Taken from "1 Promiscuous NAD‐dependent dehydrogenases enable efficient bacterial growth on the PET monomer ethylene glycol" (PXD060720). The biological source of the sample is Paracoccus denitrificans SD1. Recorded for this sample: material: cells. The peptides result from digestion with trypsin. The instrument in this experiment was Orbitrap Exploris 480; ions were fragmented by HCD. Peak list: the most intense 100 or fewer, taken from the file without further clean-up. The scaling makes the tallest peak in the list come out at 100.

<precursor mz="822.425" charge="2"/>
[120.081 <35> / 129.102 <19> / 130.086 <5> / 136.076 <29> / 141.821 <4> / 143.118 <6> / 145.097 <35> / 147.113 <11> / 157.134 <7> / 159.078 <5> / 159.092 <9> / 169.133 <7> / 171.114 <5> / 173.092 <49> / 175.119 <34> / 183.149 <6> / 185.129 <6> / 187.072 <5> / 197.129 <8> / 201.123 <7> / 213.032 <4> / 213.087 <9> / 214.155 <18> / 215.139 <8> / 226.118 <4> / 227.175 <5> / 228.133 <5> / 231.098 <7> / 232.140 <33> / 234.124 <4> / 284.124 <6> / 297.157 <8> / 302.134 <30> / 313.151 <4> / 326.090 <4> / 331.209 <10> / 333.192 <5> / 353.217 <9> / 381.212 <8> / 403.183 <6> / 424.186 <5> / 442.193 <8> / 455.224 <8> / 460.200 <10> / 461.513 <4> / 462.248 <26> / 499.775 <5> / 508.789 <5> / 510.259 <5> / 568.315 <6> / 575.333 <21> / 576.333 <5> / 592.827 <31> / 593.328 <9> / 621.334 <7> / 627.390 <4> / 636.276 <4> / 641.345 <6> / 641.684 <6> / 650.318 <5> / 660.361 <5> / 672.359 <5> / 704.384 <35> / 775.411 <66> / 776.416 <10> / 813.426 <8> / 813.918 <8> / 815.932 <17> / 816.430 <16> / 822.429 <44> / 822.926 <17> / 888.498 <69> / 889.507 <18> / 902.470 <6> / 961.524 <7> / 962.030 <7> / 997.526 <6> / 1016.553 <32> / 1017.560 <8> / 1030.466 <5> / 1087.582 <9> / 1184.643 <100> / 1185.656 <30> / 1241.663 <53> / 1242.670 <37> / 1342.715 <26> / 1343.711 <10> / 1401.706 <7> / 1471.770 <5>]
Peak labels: 175.119: y1 +R | 232.140: y2 +G | 331.209: y3 +V | 462.248: y4 +M | 575.333: y5 +L | 704.384: y6 +E | 775.411: y7 +A | 888.498: y8 +L | 1016.553: y9 +Q | 508.789: y9^2+ | 1087.582: y10 +A | 1184.643: y11 +P | 592.827: y11^2+ | 1241.663: y12 +G | 621.334: y12^2+ | 1342.715: y13 +T | 1471.770: y14 +E | 173.092: b2 +TA | 302.134: b3 +E | 403.183: b4 +T | 460.200: b5 +G | 499.775: y9-H2O^2+ | 284.124: b3-H2O | 442.193: b5-H2O | 145.097: a2 | 813.426: p-H2O^2+ | 822.429: p^2+ | 157.134: internal LA-CO | 159.078: internal TG | 185.129: internal LA | 213.087: internal ET-H2O | 226.118: internal GPA | 231.098: internal ET | 297.157: internal PAQ | 576.333: y5 13C | 593.328: y11^2+ 13C | 776.416: y7 13C | 822.926: p^2+ 13C | 889.507: y8 13C | 1017.560: y9 13C | 1185.656: y11 13C | 1242.670: y12 13C | 1343.711: y13 13C
Interpretation: TAETGPAQLAELMVGR
Match confidence: confident, 99%
Modifications: none | Molecular formula: C69H118N20O24S | Calculated monoisotopic mass: 1642.8349 Da | Taxon: Paracoccus denitrificans | Measured neutral mass: 1642.835 Da | Residues whose order the peaks leave open: T1-A2